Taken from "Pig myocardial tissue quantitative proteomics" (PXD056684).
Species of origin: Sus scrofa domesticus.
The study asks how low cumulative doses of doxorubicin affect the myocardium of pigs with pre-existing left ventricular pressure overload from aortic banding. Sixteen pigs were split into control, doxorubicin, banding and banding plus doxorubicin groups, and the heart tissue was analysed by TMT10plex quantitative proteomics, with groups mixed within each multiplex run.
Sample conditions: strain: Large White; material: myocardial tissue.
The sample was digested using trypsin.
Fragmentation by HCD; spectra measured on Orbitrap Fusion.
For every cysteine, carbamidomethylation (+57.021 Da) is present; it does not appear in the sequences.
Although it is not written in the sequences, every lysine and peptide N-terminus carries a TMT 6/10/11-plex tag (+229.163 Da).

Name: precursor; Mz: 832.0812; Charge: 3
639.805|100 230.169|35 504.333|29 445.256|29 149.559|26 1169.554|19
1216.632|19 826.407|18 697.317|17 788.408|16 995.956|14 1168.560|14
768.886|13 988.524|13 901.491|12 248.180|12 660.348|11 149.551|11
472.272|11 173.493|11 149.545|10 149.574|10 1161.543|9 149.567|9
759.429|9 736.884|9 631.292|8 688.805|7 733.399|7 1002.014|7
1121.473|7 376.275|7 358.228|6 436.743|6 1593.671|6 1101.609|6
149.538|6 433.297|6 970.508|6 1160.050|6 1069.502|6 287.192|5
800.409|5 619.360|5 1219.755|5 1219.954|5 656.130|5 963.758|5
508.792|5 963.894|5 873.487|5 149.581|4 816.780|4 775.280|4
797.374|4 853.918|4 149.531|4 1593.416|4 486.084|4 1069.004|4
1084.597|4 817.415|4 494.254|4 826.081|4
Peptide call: GANSTQLSIDNCDRNDAGK
Confidence in the match: firm, 99%
Alternatives: none close
Modified residues: only the fixed ones
Monoisotopic mass: 2493.2284 Da
Precursor mass error: -2.6 ppm
Backbone bonds with an ion: 15 of 18
Observed mass: 2493.222 Da
Ion assignments:
  230.169 whole tag
  287.192 b1
  358.228 b2
  376.275 y1
  433.297 y2
  436.743 y6-NH3++
  445.256 y6++
  472.272 b3
  494.254 y7-NH3++
  504.333 y3
  619.360 y4
  631.292 y9-NH3++
  639.805 y9++
  660.348 b5
  688.805 y10-NH3++
  697.317 y10++
  733.399 y5
  788.408 b6
  797.374 y12++
  826.081 prec-H2O+++
  826.407 prec-NH3+++
  853.918 y13++
  901.491 b7
  970.508 b8-H2O
  988.524 b8
  995.956 b16++
  1069.004 y17++
  1069.502 y17++ M+1
  1101.609 b9
  1216.632 b10